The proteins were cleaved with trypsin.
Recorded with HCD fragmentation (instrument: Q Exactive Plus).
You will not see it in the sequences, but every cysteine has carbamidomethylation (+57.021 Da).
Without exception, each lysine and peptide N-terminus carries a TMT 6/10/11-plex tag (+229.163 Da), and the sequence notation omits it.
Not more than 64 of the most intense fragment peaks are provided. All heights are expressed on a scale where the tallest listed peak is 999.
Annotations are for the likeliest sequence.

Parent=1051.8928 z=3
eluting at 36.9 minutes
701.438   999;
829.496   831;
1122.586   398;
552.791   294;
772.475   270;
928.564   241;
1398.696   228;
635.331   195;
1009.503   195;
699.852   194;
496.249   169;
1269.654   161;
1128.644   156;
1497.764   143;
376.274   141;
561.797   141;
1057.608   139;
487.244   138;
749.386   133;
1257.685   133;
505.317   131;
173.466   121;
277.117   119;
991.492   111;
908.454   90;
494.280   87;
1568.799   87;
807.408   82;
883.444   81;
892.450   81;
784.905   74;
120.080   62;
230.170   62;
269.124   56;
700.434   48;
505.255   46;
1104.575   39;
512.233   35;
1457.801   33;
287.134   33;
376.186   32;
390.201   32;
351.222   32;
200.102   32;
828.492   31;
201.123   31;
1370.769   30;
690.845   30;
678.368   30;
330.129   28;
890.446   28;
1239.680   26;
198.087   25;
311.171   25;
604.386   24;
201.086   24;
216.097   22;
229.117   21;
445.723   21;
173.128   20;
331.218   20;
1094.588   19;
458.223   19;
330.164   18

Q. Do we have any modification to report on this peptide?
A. Negative.

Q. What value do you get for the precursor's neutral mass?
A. 3152.657 Da, where the mass equals 3 times (m/z − 1.00728).

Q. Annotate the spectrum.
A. 376.274 = y1, 505.317 = y2, 604.386 = y3, 701.438 = y4, 351.222 = y4²⁺, 772.475 = y5, 829.496 = y6, 928.564 = y7, 1057.608 = y8, 1128.644 = y9, 1257.685 = y10, 1370.769 = y11, 1457.801 = y12, 331.218 = b1, 494.280 = b2, 678.368 = b4, 807.408 = b5, 908.454 = b6, 1009.503 = b7, 1122.586 = b8, 1269.654 = b9, 1398.696 = b10, 1497.764 = b11, 1568.799 = b12, 1239.680 = y10-H2O, 890.446 = b6-H2O, 991.492 = b7-H2O, 1104.575 = b8-H2O, 1094.588 = a8, 173.128 = internal-SI-CO, 198.087 = internal-QS-H2O, 200.102 = internal-AQ, 201.086 = internal-EA, 201.123 = internal-SI, 216.097 = internal-QS, 229.117 = internal-EV, 269.124 = internal-AQS-H2O, 277.117 = internal-FE, 287.134 = internal-AQS, 330.129 = internal-EAE, 330.164 = internal-SIE, 376.186 = internal-FEV, 390.201 = internal-LFE, 458.223 = internal-QSIE, 120.080 = immonium F, 230.170 = cleaved tag

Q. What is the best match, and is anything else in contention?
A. {"TYPSETTLFEVAQSIEAEVGAPVEK": 0.99}

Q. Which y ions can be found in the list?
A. y1, y2, y3, y4, y5, y6, y7, y8, y9, y10, y11 and y12.

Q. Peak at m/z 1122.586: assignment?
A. m/z 1122.586 is b8: the first 8 residues (TYPSETTL), charge 1+.